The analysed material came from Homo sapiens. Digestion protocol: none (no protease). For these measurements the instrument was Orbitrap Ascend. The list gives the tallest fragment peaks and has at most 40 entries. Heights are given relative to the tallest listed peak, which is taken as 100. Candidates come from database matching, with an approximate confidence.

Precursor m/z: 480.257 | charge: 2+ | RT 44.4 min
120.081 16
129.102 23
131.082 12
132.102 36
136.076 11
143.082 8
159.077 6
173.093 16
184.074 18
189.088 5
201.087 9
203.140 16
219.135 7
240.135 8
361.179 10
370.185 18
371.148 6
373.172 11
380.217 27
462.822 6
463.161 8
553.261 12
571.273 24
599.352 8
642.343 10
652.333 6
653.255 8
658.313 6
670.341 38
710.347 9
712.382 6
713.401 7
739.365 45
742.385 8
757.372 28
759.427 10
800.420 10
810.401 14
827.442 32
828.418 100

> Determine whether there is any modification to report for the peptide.
The answer is no.

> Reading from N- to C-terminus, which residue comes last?
L/I (leucine or isoleucine).

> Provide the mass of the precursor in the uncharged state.
Mass (neutral) 958.499 Da, computed as (m/z − 1.00728) × 2.

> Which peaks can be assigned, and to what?
SA-CO internal (131.082) | y1 (132.102) | SA internal (159.077) | y2 (203.140) | b2-H2O (240.135) | b7-H2O++ (370.185) | b3 (373.172) | b5-H2O (553.261) | b5 (571.273) | a6 (642.343) | b6-H2O (652.333) | b6 (670.341) | b7-H2O (739.365) | b7 (757.372) | a8 (800.420) | b8-H2O (810.401) | b8 (828.418)

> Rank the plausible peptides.
* KEDPTVSAL - 99%

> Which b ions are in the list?
b3, b5, b6, b7 and b8.

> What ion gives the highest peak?
At m/z 828.418: b8, corresponding to the first 8 residues (KEDPTVSA), charge 1+.

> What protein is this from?
Glutathione S-transferase omega-1 (GSTO1, P78417), residues 207 to 215.

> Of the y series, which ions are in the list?
y1 and y2.